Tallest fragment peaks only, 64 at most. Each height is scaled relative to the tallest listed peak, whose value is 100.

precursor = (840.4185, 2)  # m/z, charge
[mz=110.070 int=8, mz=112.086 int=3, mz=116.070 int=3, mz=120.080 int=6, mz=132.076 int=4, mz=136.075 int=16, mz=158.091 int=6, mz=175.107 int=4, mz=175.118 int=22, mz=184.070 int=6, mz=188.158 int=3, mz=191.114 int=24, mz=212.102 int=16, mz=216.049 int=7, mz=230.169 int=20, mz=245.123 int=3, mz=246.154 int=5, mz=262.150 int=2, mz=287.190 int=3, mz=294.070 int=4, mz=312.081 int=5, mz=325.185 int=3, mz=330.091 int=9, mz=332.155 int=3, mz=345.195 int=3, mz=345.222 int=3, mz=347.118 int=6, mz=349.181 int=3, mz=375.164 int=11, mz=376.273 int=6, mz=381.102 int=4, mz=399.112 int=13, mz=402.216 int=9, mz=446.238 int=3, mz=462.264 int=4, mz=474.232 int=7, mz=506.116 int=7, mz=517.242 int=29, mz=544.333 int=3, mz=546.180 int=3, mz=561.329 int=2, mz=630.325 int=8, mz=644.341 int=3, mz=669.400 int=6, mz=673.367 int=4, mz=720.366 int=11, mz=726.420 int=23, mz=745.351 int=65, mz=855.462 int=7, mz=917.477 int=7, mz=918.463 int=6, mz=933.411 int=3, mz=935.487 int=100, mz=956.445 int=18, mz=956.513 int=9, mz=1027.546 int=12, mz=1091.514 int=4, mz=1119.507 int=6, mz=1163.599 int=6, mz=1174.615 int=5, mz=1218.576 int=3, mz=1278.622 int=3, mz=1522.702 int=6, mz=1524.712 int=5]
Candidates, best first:
- [+229.1629]-GDDLDPNYVLSSR: secure, 99%
Modifications: a TMT 6/10/11-plex tag on the N-terminus
Molecular formula: C69[13C]4H115N18[15N]O26
Calculated monoisotopic mass: 1678.8365 Da
Backbone bonds with an ion: 11 of 12
Residues the ladder does not order: P6-N7
Fragment assignments:
ion	m/z
Imm-R-NH3	112.086
Imm-Y	136.075
y1-NH3	158.091
y1	175.118
PN internal	212.102
intact tag	230.169
y2-NH3	245.123
y2	262.150
b1	287.190
y3-NH3	332.155
y3	349.181
PNY internal	375.164
b2	402.216
y4	462.264
PNYV internal	474.232
b3	517.242
y5	561.329
b4	630.325
b5	745.351
y8-H2O	917.477
y8-NH3	918.463
y8	935.487
b7	956.445
a8	1091.514
b8	1119.507
y10	1163.599
b9	1218.576
y11	1278.622

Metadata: The enzyme used for digestion was trypsin. Fragmentation type: HCD.